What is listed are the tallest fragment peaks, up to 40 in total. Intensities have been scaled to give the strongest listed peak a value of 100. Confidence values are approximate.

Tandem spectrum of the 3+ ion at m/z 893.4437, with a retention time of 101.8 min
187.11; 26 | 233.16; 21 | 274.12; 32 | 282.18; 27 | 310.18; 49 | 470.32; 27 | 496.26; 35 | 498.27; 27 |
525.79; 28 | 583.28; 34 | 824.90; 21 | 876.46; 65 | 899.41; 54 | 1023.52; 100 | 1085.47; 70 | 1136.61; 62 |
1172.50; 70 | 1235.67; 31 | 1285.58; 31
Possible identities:
1. SVNPHLEVFLVSAISGEGMQSWYK [almost certain, 99%]
PTMs: none
Chemical formula: C122H184N30O36S
Error: -4.4 ppm
Matched intensity: 81%
Protein match: Hydrogenase nickel incorporation protein (hypB, A0A088ND36)
Location: 220-243
Neutral mass: 2677.309 Da
Fragment matches: b9 (1023.52), y9 (1085.47), y10 (1172.50), b8 (876.46), b10 (1136.61), y7 (899.41), y2 (310.18), y3 (496.26), y4 (583.28), int(SW) (274.12), y11 (1285.58), b11 (1235.67), b2 (187.11)

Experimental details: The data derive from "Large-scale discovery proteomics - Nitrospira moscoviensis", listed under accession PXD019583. The biological source of the sample is Nitrospira moscoviensis. Deep discovery proteomics of the nitrite-oxidizing bacterium Nitrospira moscoviensis grown on nitrite in a membrane bioreactor, to confirm expression of a genome-scale metabolic model. A soluble/whole-cell protein digest was split into 8 high pH reversed-phase fractions, and a membrane protein fraction was digested with five protease schemes; each was injected in duplicate. Experimental condition: run type: fraction series; strain: M-1; genome: NZ_CP011801.1; material: cells; medium: NOB mineral salts medium with nitrite; setting: membrane bioreactor, steady state; extract: soluble protein fraction, high pH reversed-phase fractionated; fraction: high pH fraction 2. Digested with trypsin. Data acquired on Q Exactive.